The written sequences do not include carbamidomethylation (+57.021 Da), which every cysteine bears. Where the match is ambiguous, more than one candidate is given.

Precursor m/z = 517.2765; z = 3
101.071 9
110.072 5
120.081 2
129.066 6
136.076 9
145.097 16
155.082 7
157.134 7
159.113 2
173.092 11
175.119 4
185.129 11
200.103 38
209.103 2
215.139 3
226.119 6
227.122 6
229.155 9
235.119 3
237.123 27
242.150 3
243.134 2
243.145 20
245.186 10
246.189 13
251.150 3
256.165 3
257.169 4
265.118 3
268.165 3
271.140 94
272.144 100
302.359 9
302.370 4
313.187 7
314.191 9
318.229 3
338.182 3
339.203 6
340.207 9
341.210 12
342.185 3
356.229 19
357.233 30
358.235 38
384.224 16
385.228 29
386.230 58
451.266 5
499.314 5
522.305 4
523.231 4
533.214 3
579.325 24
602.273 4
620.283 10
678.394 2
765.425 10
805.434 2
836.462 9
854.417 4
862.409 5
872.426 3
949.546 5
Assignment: TYQAHLASVGAIYR
Estimated probability: 90%
Alternatives: nothing close
Mods: none
Chemical formula: C70H108N20O20
Monoisotopic mass: 1548.8049 Da
Error: +1.8 ppm
Matched intensity: 16%
Bonds covered: 10 of 13
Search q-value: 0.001
Observed mass: 1548.808 Da
Stretches of unproven order: T1-Y2, Q3-H5
Fragment matches: 237.123 (a2) | 579.325 (y5) | 765.425 (y7) | 836.462 (y8) | 101.071 (immonium Q) | 136.076 (immonium Y) | 949.546 (y9) | 451.266 (y3) | 110.072 (immonium H) | 854.417 (b8-H2O) | 522.305 (y4) | 175.119 (y1) | 872.426 (b8) | 338.182 (y2) | 265.118 (b2) | 678.394 (y6)

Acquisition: organism=Legionella pneumophila. Digestion: trypsin. Fragment spectra were generated by HCD and measured on Q Exactive.